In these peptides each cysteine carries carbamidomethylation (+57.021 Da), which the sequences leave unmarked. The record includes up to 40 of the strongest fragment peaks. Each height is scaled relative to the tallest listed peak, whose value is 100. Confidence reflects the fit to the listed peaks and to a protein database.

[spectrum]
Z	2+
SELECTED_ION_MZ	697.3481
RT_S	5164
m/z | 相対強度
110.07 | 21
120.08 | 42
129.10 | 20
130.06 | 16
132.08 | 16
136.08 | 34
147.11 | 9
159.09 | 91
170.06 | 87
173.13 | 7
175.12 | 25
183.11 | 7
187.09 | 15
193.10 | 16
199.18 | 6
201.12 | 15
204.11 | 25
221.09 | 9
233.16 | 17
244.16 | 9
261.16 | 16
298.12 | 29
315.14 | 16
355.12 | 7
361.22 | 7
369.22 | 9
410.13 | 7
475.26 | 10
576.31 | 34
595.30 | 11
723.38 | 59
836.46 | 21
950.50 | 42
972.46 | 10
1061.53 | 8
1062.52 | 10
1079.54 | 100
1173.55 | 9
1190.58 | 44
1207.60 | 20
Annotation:
175.12,y1
361.22,y3
475.26,y4
576.31,y5
723.38,y6
836.46,y7
950.50,y8
1079.54,y9
1207.60,y10
315.14,b2
1061.53,y9-H2O
1062.52,y9-NH3
1190.58,y10-NH3
595.30,y10-H2O 2+
298.12,b2-NH3
233.16,int(LF-CO)
261.16,int(LF)
120.08,immonium F
159.09,immonium W
Putative IDs:
- WQENLFTNSVR (very high, 99%)
Theoretical neutral mass: 1392.6786 Da
Precursor error: +2.2 ppm
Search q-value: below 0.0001
From protein: RP-S2 (MEDL_49016, A0A8S3TYX1)
Location: 183-193
Order not fixed by the main ion series: S9-V10

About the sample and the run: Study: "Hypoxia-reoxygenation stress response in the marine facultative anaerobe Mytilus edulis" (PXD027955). The sample analysed here came from Mytilus edulis. Experimental condition: material: digestive gland mitochondria; extract: phosphoprotein enrichment; treatment: normoxic control. The enzyme used for digestion was trypsin. Acquired on Q Exactive.